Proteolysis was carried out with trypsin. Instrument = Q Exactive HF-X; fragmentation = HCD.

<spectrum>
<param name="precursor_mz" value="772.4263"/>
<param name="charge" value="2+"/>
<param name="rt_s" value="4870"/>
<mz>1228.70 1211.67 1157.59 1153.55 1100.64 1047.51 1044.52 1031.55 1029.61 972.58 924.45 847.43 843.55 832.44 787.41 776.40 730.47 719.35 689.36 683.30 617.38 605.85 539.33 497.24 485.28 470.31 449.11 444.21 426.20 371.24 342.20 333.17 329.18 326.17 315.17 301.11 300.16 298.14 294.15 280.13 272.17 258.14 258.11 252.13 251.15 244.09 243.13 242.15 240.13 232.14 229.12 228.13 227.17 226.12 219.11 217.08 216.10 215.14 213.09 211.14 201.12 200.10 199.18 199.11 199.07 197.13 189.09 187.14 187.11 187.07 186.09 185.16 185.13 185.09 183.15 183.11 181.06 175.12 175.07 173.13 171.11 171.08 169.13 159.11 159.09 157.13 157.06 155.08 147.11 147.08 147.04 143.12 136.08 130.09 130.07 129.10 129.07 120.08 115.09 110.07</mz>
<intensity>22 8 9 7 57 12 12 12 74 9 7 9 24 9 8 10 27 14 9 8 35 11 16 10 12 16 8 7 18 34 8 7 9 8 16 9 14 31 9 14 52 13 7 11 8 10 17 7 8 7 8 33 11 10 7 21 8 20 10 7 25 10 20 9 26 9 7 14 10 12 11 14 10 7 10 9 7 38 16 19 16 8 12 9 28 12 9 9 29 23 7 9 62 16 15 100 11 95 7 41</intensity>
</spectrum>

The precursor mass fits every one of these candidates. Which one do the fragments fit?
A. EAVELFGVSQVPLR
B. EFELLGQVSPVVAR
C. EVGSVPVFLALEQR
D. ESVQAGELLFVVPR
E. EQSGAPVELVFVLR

Option D.

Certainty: confident, 99%
Fragment matches: 120.08: imm. F; 175.12: y1; 189.09: a2; 199.07: b2-H2O; 217.08: b2; 258.11: internal AGE; 272.17: y2; 298.14: b3-H2O; 300.16: internal GEL; 315.17: internal SVQ; 371.24: y3; 426.20: b4-H2O; 444.21: b4; 470.31: y4; 497.24: b5-H2O; 605.85: y11-H2O++; 617.38: y5; 683.30: b7-H2O; 730.47: y6; 843.55: y7; 972.58: y8; 1029.61: y9; 1100.64: y10; 1228.70: y11